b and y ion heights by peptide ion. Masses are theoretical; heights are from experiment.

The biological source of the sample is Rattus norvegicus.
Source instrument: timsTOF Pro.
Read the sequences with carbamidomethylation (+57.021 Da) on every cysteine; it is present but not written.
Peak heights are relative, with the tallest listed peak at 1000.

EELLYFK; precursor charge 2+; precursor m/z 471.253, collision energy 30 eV
(259.092,658) b2
(294.181,548) y2
(372.177,808) b3
(457.245,466) y3
(570.329,1000) y4
(683.413,932) y5
(812.455,452) y6

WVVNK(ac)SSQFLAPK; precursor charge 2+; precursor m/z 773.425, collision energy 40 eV
(244.166,433) y2
(286.155,1000) b2
(315.203,343) y3
(385.223,421) b3
(428.287,180) y4
(499.266,910) b4
(575.355,253) y5
(669.372,360) b5
(703.414,275) y6
(756.404,129) b6
(790.446,287) y7
(843.436,540) b7
(877.478,332) y8
(1047.583,214) y9
(1161.626,146) y10
(1231.647,163) b10
(1260.695,129) y11
(1359.763,264) y12

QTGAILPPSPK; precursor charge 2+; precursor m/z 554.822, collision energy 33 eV
(287.135,944) b3
(331.198,546) y3
(428.250,667) y4
(471.256,759) b5
(525.303,1000) y5
(584.340,602) b6
(638.387,685) y6
(751.471,676) y7
(879.530,380) y9
(980.578,491) y10